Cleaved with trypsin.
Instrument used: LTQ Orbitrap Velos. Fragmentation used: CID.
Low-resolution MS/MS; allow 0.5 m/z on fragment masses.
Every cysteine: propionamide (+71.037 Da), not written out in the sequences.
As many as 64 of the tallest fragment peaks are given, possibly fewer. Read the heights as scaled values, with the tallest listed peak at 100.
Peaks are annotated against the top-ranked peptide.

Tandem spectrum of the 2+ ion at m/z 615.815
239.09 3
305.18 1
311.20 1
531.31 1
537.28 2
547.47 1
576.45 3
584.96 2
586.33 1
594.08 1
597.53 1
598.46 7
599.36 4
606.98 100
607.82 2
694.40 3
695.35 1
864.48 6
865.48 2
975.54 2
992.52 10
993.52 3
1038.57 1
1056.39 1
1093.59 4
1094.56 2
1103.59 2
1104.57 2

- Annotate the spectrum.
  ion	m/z
y_4	531.31
y_5 +Y	694.40
y_7 +GI	864.48
y_8 +Q	992.52
y_9 +T	1093.59
b_2 +HT	239.09
b_5 +QGI	537.28
p-H2O^2	606.98
y_5+i	695.35
y_7+i	865.48
y_8+i	993.52
y_9+i	1094.56

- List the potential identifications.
  * HTQGIYLQDR	secure, 99%

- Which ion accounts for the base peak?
  m/z 606.98 is labelled p-H2O^2, which refers to the whole peptide after loss of water.

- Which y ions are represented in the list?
  y4, y5, y7, y8 and y9.

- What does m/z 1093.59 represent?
  Identity of m/z 1093.59: y_9 - the last 9 residues (TQGIYLQDR), charge 1+.